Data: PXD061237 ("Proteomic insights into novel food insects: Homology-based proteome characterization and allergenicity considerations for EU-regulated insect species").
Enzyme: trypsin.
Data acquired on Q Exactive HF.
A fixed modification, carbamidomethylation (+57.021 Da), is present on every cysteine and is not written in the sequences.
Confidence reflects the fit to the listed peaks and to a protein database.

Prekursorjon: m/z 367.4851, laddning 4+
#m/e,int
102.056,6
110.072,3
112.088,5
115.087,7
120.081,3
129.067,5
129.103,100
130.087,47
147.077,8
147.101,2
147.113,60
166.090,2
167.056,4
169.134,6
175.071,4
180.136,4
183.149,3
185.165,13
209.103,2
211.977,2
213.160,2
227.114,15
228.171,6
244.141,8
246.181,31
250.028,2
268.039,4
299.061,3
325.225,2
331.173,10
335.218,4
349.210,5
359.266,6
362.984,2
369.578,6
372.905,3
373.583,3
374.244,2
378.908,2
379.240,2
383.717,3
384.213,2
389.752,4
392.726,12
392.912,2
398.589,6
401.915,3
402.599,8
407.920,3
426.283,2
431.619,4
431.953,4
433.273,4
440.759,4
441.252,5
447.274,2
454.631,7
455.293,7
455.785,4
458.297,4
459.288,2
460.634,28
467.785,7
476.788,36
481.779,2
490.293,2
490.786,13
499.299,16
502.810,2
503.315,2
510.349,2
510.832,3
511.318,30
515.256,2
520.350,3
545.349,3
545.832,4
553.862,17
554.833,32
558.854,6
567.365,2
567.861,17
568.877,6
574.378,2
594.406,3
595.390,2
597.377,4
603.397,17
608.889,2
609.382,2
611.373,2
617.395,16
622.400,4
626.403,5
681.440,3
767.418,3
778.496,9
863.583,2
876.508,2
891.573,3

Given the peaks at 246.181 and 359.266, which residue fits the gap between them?
The interval measures 113.085 and matches leucine or isoleucine (L/I), residue mass 113.084.

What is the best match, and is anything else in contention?
SSRPSLRPVKIVK
Confidence: 99%
Lower-ranked matches: -

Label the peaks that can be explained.
y1 = 147.113 | y2 = 246.181 | y3 = 359.266 | y3^2 = 180.136 | y9^2 = 520.350 | y10^2 = 568.877 | y11^3 = 431.619 | y12^3 = 460.634 | b2 = 175.071 | b3 = 331.173 | b3^2 = 166.090 | b5 = 515.256 | b7^2 = 392.726 | b8^2 = 441.252 | b9^2 = 490.786 | b10^2 = 554.833 | b11^2 = 611.373 | b11^3 = 407.920 | y1-H2O = 129.103 | y1-NH3 = 130.087 | y2-H2O = 228.171 | y12-H2O^2 = 681.440 | b7-NH3 = 767.418 | b7-H2O^2 = 383.717 | b7-NH3^2 = 384.213 | b9-H2O^2 = 481.779 | b10-H2O^2 = 545.832 | a2 = 147.077 | prec-H2O^4 = 362.984 | PVK internal = 325.225 | R-NH3 immonium = 112.088 | y11^3 isotope = 431.953

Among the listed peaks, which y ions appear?
y1, y2, y3, y9, y10, y11 and y12.

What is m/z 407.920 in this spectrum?
Identity of m/z 407.920: b11^3 - the first 11 residues (SSRPSLRPVKI), charge 3+.

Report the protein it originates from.
Vitellogenin A (VgA, A0A1L5LBJ0, Locusta migratoria), residues 1254 to 1266.

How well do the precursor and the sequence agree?
+1.4 ppm, based on a calculated m/z of 367.4846.